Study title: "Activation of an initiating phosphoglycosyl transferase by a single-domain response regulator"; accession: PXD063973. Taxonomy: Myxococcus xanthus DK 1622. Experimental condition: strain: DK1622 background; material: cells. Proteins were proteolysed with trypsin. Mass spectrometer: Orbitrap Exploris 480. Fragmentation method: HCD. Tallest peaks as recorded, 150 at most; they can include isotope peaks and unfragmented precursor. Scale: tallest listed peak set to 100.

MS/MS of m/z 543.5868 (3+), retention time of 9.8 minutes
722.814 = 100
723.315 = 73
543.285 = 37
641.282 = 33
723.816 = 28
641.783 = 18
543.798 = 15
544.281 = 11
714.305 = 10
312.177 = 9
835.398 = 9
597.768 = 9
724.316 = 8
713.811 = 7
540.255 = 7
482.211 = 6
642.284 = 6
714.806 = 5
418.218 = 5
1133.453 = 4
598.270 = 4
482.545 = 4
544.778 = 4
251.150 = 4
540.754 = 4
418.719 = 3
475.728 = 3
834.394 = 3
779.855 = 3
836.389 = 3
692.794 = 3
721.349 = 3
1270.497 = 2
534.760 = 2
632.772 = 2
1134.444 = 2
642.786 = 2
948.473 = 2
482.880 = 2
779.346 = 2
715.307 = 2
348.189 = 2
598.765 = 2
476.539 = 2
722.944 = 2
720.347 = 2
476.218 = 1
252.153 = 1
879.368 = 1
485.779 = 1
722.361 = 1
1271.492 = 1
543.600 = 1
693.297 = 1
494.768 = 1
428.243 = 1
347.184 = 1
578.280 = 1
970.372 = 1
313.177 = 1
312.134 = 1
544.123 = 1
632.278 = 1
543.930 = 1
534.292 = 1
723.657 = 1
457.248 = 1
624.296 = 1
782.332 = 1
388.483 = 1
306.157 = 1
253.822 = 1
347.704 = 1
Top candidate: AIYSDEDRTHEHR
Confidence: near certain
Mods: none
Mass error: +2.9 ppm
Matched intensity: 72%
Bonds covered: 9 of 12
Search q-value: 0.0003
Protein match: Pyruvate carboxylase (pyc, Q1D5L2)
Residues: 34-46
Taxon: Myxococcus xanthus
Neutral mass: 1627.739 Da
Order not fixed by the main ion series: R8-T9, H10-E11, H12-R13
Fragment ions:
y2: 312.177
b3: 348.189
y6^2+: 418.218
y6^2+ iso1: 418.719
y7^2+: 475.728
y11^3+: 482.211
y11^3+ iso1: 482.545
y11^3+ iso2: 482.880
y8^2+: 540.255
y8^2+ iso1: 540.754
y4: 578.280
y9^2+: 597.768
y9^2+ iso1: 598.270
y10-H2O^2+: 632.278
y10-NH3^2+: 632.772
y10^2+: 641.282
y10^2+ iso1: 641.783
y10^2+ iso2: 642.284
y10^2+ iso3: 642.786
y11-H2O^2+: 713.811
y11-NH3^2+: 714.305
y11-NH3^2+ iso1: 714.806
y11-NH3^2+ iso2: 715.307
y11^2+: 722.814
y11^2+ iso1: 723.315
y11^2+ iso2: 723.816
y11^2+ iso3: 724.316
y12^2+: 779.346